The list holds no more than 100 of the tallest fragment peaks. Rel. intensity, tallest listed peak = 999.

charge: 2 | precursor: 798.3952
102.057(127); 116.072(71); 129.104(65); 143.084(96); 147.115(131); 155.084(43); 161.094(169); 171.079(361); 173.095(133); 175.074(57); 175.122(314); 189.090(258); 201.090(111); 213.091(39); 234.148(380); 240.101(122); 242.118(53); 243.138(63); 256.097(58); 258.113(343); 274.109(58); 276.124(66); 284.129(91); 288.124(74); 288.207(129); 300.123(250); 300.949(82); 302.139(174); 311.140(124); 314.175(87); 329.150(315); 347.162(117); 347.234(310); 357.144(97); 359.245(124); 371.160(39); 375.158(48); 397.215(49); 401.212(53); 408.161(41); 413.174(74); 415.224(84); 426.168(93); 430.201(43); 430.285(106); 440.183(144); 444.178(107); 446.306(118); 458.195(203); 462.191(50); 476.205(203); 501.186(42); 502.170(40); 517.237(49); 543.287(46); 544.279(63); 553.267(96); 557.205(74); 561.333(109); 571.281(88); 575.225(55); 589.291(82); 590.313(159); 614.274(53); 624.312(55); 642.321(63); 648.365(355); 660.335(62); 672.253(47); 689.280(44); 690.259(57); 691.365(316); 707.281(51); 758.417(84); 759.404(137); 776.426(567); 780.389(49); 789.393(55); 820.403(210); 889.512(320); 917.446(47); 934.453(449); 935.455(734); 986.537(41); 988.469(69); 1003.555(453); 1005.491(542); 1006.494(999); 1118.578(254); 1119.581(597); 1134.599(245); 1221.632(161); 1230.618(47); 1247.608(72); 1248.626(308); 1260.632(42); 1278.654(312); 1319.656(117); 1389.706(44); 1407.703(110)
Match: STEGSMNIQSDVLSK 0.99
Calculated monoisotopic mass: 1594.7509 Da
Bonds covered: 13 of 14
Residues the ladder does not order: S1-T2
Matched peaks:
- 776.426: y7
- 1003.555: y9
- 234.148: y2
- 171.079: b2-H2O
- 648.365: y6
- 889.512: y8
- 1278.654: y12
- 347.234: y3
- 189.090: b2
- 300.123: b3-H2O
- 1134.599: y10
- 302.139: internal SDV
- 161.094: a2
- 1221.632: y11
- 759.404: y7-NH3
- 147.115: y1
- 102.057: immonium E
- 446.306: y4
- 1407.703: y13
- 561.333: y5
- 444.178: b5-H2O
- 357.144: b4-H2O
- 284.129: internal SDV-H2O
- 415.224: internal SDVL
- 758.417: y7-H2O
- 288.124: internal TEG
- 129.104: y1-H2O
- 256.097: internal EGS-H2O
- 274.109: internal EGS
- 575.225: b6-H2O
- 789.393: precursor-H2O^2
- 707.281: b7
- 462.191: b5
- 375.158: b4
- 430.201: internal QSDV
- 1260.632: y12-H2O
- 986.537: y9-NH3
Likely co-fragmented peptide: SSTAELANETC[+57.0215]AAIR (2+, m/z 797.39): b2 175.074, y1 175.122, b3 276.124, y2 288.207, b4 347.162, y3 359.245, y4 430.285, b5 476.205, b6 589.291, y5 590.313, y6 691.365, y8 934.453, y9 1005.491, y10 1118.578

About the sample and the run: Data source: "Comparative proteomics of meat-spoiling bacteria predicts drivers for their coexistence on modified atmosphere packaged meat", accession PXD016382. Sample conditions: material: bacterial cells; medium: meat simulation medium; time: exponential growth phase. Protease: trypsin. MS2 spectra: HCD, acquired on Q Exactive HF-X.